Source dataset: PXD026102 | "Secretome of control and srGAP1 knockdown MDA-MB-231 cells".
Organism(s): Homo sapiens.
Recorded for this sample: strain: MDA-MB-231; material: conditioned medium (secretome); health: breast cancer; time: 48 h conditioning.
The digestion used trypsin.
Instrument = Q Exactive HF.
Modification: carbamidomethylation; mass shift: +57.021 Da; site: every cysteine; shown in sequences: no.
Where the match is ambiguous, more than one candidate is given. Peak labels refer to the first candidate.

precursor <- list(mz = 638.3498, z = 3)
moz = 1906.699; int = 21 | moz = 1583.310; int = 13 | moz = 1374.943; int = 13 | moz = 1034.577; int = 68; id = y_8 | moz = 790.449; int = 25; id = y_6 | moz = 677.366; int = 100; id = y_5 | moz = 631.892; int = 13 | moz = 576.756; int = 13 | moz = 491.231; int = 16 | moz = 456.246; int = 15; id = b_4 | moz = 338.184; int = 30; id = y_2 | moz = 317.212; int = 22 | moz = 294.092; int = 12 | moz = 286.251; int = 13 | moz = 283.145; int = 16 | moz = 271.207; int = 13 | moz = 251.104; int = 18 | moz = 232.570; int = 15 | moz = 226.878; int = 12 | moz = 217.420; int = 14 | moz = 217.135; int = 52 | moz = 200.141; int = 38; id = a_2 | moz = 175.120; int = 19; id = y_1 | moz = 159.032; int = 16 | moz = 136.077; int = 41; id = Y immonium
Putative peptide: NLIDYFIPFLPLEYR (90%)
Modified residues: none
Precursor mass error: +7.4 ppm
Cleavages seen: 6 of 14
Residues whose order the peaks leave open: N1-D4, Y5-I7, P8-F9, P11-E13